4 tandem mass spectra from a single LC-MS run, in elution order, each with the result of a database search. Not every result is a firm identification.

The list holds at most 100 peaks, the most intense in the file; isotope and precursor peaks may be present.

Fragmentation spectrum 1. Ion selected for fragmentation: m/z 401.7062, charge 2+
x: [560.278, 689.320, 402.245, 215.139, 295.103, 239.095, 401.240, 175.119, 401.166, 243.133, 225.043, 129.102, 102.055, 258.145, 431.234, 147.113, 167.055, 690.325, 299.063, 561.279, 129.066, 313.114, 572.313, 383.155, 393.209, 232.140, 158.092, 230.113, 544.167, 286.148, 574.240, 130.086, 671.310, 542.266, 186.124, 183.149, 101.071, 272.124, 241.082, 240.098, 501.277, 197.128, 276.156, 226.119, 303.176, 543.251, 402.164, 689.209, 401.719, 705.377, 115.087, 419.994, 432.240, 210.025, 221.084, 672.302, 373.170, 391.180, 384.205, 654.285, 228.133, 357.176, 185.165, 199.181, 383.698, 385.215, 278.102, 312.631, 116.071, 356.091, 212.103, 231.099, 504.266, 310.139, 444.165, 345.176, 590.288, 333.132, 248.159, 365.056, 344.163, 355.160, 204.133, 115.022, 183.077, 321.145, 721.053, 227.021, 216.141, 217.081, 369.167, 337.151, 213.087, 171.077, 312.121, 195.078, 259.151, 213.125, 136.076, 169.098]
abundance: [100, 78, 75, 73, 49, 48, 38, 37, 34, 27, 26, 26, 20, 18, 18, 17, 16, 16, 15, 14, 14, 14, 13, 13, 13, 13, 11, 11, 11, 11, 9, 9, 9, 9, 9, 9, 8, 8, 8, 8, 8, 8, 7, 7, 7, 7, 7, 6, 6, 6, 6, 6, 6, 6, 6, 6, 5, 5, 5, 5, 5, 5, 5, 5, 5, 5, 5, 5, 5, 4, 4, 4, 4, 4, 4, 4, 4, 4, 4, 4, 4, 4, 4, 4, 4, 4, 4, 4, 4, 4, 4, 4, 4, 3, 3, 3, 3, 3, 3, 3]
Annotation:
m/z 101.071: immonium Q
m/z 102.055: immonium E
m/z 158.092: y1-NH3
m/z 175.119: y1
m/z 215.139: a2
m/z 216.141: a2 iso1
m/z 243.133: b2
m/z 272.124: y5-NH3++
m/z 286.148: y2-NH3
m/z 303.176: y2
m/z 431.234: y4
m/z 432.240: y4 iso1
m/z 542.266: y5-H2O
m/z 543.251: y5-NH3
m/z 560.278: y5
m/z 561.279: y5 iso1
m/z 671.310: y6-H2O
m/z 672.302: y6-NH3
m/z 689.320: y6
m/z 690.325: y6 iso1
Top hit: IEEAGQR (0.85)
Formula: C32H55N11O13
Theoretical neutral mass: 801.3981 Da
Mass error: -0.3 ppm
Order not shown by the fragments: A4-G5

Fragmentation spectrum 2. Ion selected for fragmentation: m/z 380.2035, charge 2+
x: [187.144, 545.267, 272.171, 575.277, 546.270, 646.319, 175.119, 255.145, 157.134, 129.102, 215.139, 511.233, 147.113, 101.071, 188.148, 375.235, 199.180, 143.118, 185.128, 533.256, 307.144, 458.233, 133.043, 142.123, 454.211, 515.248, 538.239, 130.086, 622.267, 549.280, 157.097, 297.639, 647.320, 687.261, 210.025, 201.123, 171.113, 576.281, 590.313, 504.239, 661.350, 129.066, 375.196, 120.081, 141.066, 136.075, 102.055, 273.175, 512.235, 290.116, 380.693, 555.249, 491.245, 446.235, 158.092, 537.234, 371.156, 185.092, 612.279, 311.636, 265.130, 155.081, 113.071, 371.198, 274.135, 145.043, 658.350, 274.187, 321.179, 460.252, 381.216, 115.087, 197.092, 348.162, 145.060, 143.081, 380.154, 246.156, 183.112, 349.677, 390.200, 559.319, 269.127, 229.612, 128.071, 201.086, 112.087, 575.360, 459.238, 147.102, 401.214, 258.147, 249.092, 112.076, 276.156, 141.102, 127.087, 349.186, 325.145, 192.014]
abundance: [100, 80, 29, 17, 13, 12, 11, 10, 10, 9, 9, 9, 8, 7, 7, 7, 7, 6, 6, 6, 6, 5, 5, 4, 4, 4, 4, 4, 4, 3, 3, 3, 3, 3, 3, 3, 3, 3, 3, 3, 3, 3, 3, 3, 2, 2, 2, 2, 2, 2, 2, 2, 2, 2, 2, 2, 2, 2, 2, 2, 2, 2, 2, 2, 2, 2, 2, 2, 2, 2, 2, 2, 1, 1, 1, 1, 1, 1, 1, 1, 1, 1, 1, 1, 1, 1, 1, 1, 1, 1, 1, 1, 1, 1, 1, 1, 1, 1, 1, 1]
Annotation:
m/z 102.055: immonium E
m/z 112.087: immonium R-NH3
m/z 145.060: int. SG
m/z 158.092: y1-NH3
m/z 175.119: y1
m/z 183.112: int. IS-H2O
m/z 187.144: a2
m/z 188.148: a2 iso1
m/z 201.123: int. IS
m/z 215.139: b2
m/z 255.145: y2-NH3
m/z 258.147: int. ISG
m/z 272.171: y2
m/z 273.175: y2 iso1
m/z 371.156: int. SGEP
m/z 371.198: precursor-H2O++
m/z 401.214: y3
m/z 458.233: y4
m/z 459.238: y4 iso1
m/z 545.267: y5
m/z 546.270: y5 iso1
m/z 658.350: y6
Top hit: TISGEPR (0.95)
Formula: C31H54N10O12
Theoretical neutral mass: 758.3923 Da
Mass error: +0.2 ppm
Order not shown by the fragments: none

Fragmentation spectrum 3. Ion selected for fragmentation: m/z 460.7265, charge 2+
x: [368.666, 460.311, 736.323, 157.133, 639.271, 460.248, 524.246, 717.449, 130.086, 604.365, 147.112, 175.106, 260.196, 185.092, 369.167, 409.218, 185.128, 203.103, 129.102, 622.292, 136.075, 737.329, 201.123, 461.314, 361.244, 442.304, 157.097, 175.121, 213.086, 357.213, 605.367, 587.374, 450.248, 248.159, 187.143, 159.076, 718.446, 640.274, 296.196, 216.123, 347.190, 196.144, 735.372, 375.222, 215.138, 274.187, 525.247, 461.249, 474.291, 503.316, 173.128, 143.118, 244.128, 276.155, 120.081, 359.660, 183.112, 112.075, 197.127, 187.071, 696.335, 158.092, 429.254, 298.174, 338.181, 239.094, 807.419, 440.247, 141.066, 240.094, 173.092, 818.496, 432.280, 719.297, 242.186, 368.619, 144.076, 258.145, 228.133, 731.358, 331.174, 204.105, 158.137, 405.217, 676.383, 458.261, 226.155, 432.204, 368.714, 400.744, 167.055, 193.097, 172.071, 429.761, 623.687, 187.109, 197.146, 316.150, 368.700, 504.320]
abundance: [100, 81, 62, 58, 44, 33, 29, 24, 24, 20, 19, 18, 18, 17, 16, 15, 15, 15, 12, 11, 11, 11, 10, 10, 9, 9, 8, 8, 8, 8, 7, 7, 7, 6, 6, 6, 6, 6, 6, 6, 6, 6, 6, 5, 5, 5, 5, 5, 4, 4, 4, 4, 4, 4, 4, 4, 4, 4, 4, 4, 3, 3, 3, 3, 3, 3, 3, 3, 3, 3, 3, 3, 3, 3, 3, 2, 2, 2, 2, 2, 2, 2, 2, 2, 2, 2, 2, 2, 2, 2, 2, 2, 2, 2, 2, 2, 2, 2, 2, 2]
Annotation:
m/z 120.081: immonium F
m/z 157.133: a2
m/z 158.092: y1-NH3
m/z 158.137: a2 iso1
m/z 175.121: y1
m/z 185.092: int. PD-CO
m/z 185.128: b2
m/z 213.086: int. PD
m/z 359.660: y6-H2O++
m/z 368.666: y6++
m/z 369.167: y6++ iso1
m/z 409.218: y3
m/z 524.246: y4
m/z 525.247: y4 iso1
m/z 639.271: y5
m/z 640.274: y5 iso1
m/z 719.297: y6-NH3
m/z 736.323: y6
m/z 737.329: y6 iso1
Top hit: AIPDDSFR (0.80)

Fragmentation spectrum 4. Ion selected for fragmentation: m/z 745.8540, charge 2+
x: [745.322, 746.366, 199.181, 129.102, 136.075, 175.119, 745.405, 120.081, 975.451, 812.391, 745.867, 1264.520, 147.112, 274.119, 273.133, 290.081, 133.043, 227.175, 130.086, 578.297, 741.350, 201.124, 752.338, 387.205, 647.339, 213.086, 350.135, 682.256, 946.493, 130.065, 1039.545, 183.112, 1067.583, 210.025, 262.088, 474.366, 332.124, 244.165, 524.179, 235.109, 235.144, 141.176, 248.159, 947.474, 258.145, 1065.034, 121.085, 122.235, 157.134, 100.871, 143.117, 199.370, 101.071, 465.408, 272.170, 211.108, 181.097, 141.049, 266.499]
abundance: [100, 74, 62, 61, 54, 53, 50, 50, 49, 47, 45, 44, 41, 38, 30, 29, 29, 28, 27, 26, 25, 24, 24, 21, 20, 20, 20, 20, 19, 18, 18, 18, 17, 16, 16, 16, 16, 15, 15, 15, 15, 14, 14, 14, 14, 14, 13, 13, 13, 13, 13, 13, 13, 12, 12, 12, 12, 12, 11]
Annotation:
m/z 101.071: immonium Q
m/z 129.102: y1-H2O
m/z 130.086: y1-NH3
m/z 133.043: immonium C(cam)
m/z 136.075: immonium Y
m/z 147.112: y1
m/z 199.181: a2
m/z 227.175: b2
m/z 258.145: y2-NH3
m/z 387.205: b3
m/z 524.179: int. C[+57.0215]EYA
m/z 578.297: y5
m/z 741.350: y6
m/z 812.391: y7
m/z 975.451: y8
m/z 1264.520: y10
Top hit: ILC[+57.0215]EYAYTMAQK (0.98)
Formula: C66H103N15O20S2
Theoretical neutral mass: 1489.6945 Da
Mass error: -0.7 ppm
Order not shown by the fragments: T8-Q11

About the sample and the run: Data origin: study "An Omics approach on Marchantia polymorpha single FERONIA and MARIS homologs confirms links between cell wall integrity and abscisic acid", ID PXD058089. Species: Marchantia polymorpha. Digested with trypsin. Instrument used: Q Exactive Plus. Fragmentation used: HCD.